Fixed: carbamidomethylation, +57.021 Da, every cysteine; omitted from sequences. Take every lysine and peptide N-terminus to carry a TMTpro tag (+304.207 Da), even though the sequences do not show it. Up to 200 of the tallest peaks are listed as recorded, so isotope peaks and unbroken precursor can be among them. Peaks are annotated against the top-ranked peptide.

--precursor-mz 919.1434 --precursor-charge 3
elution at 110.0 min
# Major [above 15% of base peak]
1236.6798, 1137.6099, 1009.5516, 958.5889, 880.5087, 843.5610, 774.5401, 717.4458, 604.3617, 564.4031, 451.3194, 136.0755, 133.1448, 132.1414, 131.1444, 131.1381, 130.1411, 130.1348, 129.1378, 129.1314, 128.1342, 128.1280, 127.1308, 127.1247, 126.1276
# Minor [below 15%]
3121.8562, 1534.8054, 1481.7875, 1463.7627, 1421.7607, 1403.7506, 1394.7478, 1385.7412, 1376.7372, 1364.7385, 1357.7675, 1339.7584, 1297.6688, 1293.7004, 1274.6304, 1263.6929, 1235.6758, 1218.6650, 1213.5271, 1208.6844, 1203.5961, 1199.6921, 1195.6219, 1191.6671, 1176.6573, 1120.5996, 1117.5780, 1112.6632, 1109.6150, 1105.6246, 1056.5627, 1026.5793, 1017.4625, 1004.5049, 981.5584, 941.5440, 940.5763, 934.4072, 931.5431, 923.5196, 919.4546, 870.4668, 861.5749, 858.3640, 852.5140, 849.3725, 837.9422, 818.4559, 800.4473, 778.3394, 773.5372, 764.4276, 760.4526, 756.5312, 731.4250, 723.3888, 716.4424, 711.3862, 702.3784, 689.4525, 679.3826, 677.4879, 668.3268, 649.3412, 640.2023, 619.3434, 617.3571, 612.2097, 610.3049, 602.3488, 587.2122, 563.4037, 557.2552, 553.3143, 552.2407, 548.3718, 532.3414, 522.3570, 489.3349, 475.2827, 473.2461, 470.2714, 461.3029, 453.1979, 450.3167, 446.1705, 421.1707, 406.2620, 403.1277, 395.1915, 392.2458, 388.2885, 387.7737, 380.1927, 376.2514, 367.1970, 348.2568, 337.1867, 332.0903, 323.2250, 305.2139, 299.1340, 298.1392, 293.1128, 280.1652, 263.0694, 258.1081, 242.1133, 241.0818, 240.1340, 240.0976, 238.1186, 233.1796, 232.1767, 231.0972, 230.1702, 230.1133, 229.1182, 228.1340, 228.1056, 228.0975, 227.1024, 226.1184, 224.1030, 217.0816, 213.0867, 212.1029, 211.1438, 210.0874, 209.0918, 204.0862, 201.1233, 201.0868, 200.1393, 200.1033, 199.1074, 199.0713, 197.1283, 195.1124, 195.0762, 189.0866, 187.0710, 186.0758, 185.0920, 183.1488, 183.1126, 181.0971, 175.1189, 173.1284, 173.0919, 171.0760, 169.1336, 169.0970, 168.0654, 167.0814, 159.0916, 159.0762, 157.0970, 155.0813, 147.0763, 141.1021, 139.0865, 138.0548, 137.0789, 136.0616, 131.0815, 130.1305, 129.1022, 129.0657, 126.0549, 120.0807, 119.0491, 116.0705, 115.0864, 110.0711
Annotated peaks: 451.3194 y1, 564.4031 y2, 677.4879 y3, 774.5401 y4, 387.7737 y4^2+, 941.5440 y5, 1056.5627 y6, 1203.5961 y7, 1274.6304 y8, 376.2514 b1, 489.3349 b2, 604.3617 b3, 717.4458 b4, 880.5087 b5, 1009.5516 b6, 1137.6099 b7, 1236.6798 b8, 1293.7004 b9, 1394.7478 b10, 1481.7875 b11, 756.5312 y4-18, 843.5610 y5-98, 923.5196 y5-18, 958.5889 y6-98, 1105.6246 y7-98, 553.3143 y7-98^2+, 1176.6573 y8-98, 1263.6929 y9-98, 1297.6688 y9-64, 1364.7385 y10-98, 1421.7607 y11-98, 711.3862 y11-98^2+, 1218.6650 b8-18, 1376.7372 b10-18, 1463.7627 b11-18, 1534.8054 b12-18, 348.2568 a1, 689.4525 a4, 852.5140 a5, 981.5584 a6, 1109.6150 a7, 1208.6844 a8, 129.1022 int VG-28, 131.0815 int GT-28, 157.0970 int VG, 159.0762 int GT, 171.0760 int TS-18, 183.1488 int PL-28, 189.0866 int TS, 200.1393 int QV-28, 201.1233 int ID-28, 211.1438 int PL, 228.1340 int QV, 229.1182 int ID, 230.1133 int EQ-28, 240.0976 int EQ-18, 258.1081 int EQ, 263.0694 int M(+15.99)D, 293.1128 int YE, 421.1707 int YEQ, 136.0755 Imm-Y, 305.2139 tag ion, 126.1276 reporter ion, 127.1247 reporter ion, 127.1308 reporter ion, 128.1280 reporter ion, 128.1342 reporter ion, 129.1314 reporter ion, 129.1378 reporter ion, 130.1305 reporter ion, 130.1348 reporter ion, 130.1411 reporter ion, 131.1381 reporter ion, 131.1444 reporter ion, 132.1414 reporter ion, 133.1448 reporter ion, 137.0789 Imm-Y isotope
Proposed peptide: AIDIYEQVGTSAM(+15.99)DS(+79.97)PLLK [99%]
Calculated monoisotopic mass: 2754.4048 Da; Intensity explained: 75%; Bonds covered: 18 of 18; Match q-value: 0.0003; Protein: Alpha-soluble NSF attachment protein (Napa, P54921); Location: 181-199; Order not shown by the fragments: none

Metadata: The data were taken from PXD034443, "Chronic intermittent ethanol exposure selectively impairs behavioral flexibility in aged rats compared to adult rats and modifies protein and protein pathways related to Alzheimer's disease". The sample was sourced from Rattus norvegicus. Proteolysis: trypsin. Note that the instrument was Q Exactive HF.